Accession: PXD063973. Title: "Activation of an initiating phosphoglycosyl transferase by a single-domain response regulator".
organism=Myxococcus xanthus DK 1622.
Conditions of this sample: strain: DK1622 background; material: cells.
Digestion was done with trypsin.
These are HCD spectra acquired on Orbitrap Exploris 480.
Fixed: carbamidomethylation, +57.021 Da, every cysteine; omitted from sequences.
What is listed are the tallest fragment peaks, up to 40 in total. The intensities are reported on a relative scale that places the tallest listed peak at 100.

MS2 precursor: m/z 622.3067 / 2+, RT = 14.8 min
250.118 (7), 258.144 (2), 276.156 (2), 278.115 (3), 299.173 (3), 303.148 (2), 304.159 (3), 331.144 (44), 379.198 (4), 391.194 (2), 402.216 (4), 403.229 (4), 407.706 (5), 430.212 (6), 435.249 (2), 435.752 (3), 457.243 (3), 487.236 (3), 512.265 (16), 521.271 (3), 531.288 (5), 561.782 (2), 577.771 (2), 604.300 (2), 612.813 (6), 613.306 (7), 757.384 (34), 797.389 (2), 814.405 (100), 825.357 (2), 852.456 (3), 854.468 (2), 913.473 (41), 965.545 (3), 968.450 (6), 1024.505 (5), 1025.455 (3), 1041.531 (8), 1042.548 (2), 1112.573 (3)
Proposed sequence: MAQVGPEQVER
Match confidence: 0.99
Mods: none | Molecular formula: C51H86N16O18S | Theoretical neutral mass: 1242.6027 Da | Precursor error: -3.1 ppm | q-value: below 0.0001 | Protein match: Serine/threonine protein kinase (MXAN_7371, Q1CVU5) | Observed mass: 1242.599 Da | Order taken from the database: P6-E7, E10-R11
Peak assignments:
  299.173 int AQV
  303.148 a3
  304.159 y2
  331.144 b3
  379.198 y6 2+
  402.216 a4
  403.229 y3
  407.706 y7 2+
  430.212 b4
  457.243 y8 2+
  487.236 b5
  512.265 y9-H2O 2+
  521.271 y9 2+
  531.288 y4
  613.306 p-H2O 2+
  757.384 y6
  814.405 y7
  913.473 y8
  1024.505 y9-NH3
  1041.531 y9
  1112.573 y10